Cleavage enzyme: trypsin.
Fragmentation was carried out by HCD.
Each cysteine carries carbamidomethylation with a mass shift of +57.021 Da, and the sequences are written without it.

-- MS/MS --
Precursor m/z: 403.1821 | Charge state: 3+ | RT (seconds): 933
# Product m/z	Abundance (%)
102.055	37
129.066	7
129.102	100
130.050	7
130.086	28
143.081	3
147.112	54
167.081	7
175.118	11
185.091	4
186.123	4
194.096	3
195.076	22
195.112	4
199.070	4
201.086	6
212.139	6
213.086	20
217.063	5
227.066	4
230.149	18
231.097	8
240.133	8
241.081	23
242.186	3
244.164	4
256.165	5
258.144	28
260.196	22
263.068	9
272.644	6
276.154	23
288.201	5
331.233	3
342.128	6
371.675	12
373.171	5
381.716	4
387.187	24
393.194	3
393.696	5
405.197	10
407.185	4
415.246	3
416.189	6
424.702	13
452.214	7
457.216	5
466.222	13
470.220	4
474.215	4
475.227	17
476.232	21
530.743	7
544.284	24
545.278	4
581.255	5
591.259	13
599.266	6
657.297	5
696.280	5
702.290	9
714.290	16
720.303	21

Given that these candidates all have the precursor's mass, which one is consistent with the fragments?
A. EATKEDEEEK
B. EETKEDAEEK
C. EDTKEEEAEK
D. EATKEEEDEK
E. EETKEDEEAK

Final answer: B, EETKEDAEEK.

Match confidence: 99%
Ion assignments: 147.112 [y(1)], 276.154 [y(2)], 405.197 [y(3)], 476.232 [y(4)], 591.259 [y(5)], 720.303 [y(6)], 424.702 [y(7)++], 475.227 [y(8)++], 129.102 [y(1)-H2O], 130.086 [y(1)-NH3], 258.144 [y(2)-H2O], 387.187 [y(3)-H2O], 194.096 [y(3)-H2O++], 702.290 [y(6)-H2O], 416.189 [y(7)-NH3++], 466.222 [y(8)-H2O++], 530.743 [y(9)-H2O++], 241.081 [b(2)-H2O], 342.128 [b(3)-H2O], 470.220 [b(4)-H2O], 599.266 [b(5)-H2O], 714.290 [b(6)-H2O], 102.055 [a(1)], 231.097 [a(2)], 201.086 [int(AE)], 212.139 [int(TK-H2O)], 230.149 [int(TK)], 373.171 [int(KED)], 474.215 [int(TKED)]